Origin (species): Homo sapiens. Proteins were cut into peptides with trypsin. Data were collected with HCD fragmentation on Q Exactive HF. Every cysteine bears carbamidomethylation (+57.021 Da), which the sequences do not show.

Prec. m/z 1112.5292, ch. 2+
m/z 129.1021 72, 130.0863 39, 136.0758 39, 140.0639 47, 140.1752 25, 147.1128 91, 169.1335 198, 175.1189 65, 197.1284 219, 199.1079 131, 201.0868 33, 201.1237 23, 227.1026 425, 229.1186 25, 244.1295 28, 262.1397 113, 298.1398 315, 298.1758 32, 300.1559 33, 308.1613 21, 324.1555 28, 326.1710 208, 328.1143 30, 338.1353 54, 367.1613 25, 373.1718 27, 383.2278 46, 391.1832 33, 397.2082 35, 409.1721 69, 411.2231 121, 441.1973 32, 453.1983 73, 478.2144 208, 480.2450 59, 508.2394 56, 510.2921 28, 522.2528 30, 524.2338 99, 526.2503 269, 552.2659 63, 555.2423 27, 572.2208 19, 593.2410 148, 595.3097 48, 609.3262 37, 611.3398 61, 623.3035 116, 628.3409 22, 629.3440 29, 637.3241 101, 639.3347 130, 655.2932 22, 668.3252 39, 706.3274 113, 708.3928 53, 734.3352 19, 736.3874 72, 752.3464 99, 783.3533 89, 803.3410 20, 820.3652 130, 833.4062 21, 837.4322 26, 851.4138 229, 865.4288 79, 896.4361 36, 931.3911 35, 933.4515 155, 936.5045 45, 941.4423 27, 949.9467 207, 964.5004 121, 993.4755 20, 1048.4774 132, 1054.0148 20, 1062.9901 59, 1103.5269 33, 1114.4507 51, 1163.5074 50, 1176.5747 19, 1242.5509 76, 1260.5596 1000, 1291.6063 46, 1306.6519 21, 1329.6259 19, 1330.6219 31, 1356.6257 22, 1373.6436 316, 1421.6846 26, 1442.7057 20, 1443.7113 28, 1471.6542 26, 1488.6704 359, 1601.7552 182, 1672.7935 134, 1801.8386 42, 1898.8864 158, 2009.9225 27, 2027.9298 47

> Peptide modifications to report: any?
No.

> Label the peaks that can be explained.
- y1 +K, 147.1128
- y2 +D, 262.1397
- y3 +E, 391.1832
- y4 +S, 478.2144
- y5 +D, 593.2410
- y6 +L, 706.3274
- y7 +N, 820.3652
- y8 +L, 933.4515
- y9 +D, 1048.4774
- y10 +D, 1163.5074
- y11 +P, 1260.5596
- y12 +L, 1373.6436
- y13 +D, 1488.6704
- y14 +L, 1601.7552
- y15 +A, 1672.7935
- y16 +E, 1801.8386
- y17 +P, 1898.8864
- y17^2+, 949.9467
- y18 +E, 2027.9298
- y19^2+ +P, 1062.9901
- b2 +VP, 197.1284
- b3 +E, 326.1710
- b5 +PE, 552.2659
- b6 +A, 623.3035
- b7 +L, 736.3874
- b8 +D, 851.4138
- b9 +L, 964.5004
- b11 +PD, 1176.5747
- b12 +D, 1291.6063
- y1-H2O, 129.1021
- y1-NH3, 130.0863
- y2-H2O, 244.1295
- y3-H2O, 373.1718
- y7-NH3, 803.3410
- y11-H2O, 1242.5509
- y12-NH3, 1356.6257
- y13-NH3, 1471.6542
- y17-NH3^2+, 941.4423
- y18-H2O, 2009.9225
- b3-H2O, 308.1613
- b8-H2O, 833.4062
- a2, 169.1335
- a3, 298.1758
- a6, 595.3097
- a7, 708.3928
- a9, 936.5045
- p-H2O^2+, 1103.5269
- internal PE-CO, 199.1079
- internal EA, 201.0868
- internal LD-CO, 201.1237
- internal PE, 227.1026
- internal LD, 229.1186
- internal PEA, 298.1398
- internal ALD, 300.1559
- internal PEP, 324.1555
- internal PDD, 328.1143
- internal PEAL, 411.2231
- internal DLPD, 441.1973
- internal PEPE, 453.1983
- internal PEPEA, 524.2338
- internal PEALD, 526.2503
- internal PDDLN, 555.2423
- internal PEALDL, 639.3347
- internal PDDLNL, 668.3252

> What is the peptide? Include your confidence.
#1 VPEPEALDLPDDLNLDSEDK (0.99)

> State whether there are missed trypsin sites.
No, none.

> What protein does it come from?
Midasin (MDN1, Q9NU22), residues 4873 to 4892.